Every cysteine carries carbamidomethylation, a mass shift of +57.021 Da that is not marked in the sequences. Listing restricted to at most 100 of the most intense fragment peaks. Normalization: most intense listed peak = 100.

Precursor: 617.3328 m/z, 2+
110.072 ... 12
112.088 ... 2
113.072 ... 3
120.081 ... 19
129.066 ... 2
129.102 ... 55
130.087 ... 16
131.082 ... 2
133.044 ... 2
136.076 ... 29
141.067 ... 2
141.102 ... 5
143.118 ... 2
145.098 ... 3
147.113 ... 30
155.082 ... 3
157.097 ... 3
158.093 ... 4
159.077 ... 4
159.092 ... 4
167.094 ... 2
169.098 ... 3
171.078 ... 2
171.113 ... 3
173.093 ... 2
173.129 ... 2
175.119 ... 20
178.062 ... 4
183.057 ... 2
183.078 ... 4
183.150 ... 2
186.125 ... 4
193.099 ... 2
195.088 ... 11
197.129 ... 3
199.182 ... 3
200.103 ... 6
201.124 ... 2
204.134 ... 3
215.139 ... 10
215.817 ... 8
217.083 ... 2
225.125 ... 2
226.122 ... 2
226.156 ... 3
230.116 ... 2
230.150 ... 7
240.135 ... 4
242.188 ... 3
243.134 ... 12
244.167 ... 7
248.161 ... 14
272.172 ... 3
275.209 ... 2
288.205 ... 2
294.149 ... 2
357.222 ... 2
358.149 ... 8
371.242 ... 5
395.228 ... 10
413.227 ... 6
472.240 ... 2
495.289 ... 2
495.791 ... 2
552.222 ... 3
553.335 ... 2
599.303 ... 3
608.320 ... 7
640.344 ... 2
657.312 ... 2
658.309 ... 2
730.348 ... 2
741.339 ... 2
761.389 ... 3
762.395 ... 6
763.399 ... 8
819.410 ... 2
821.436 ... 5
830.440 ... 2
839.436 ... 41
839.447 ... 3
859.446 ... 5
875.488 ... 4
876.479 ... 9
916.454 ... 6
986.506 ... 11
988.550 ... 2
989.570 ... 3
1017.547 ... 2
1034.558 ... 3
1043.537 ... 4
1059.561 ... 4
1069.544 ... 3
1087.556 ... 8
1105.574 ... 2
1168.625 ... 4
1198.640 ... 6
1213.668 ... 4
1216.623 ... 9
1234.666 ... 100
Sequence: AQGRPLTDFTK, probability 99%
Mods: none; Calculated mass: 1232.6513 Da; Mass error: -0.2 ppm; Source protein: Malic enzyme (LOC100844092, A0A0Q3FCD9); Protein positions: 321-331; Protein's organism: Brachypodium distachyon; Residues the ladder does not order: A1-Q2, G3-R4, P5-D8
Explained peaks: imm(R-NH3) = 112.088; imm(F) = 120.081; y1-H2O = 129.102; y1-NH3 = 130.087; y1 = 147.113; b2-NH3 = 183.078; b2 = 200.103; y2-H2O = 230.150; y2 = 248.161; y3 = 395.228; b4 = 413.227; parent-H2O²⁺ = 608.320; y7 = 821.436; b8 = 839.436; b9 = 986.506; y9-NH3 = 1017.547; y9 = 1034.558; a10 = 1059.561; b10-H2O = 1069.544; b10 = 1087.556

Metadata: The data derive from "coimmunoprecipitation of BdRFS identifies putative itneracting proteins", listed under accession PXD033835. Sample species: Brachypodium distachyon. The sample: material: leaf; health: healthy; extract: co-immunoprecipitation eluate, in-gel trypsin digest. Proteins were subjected to digestion with trypsin. Acquisition instrument: Q Exactive HF. Note that fragments of known charge are reported as if singly charged.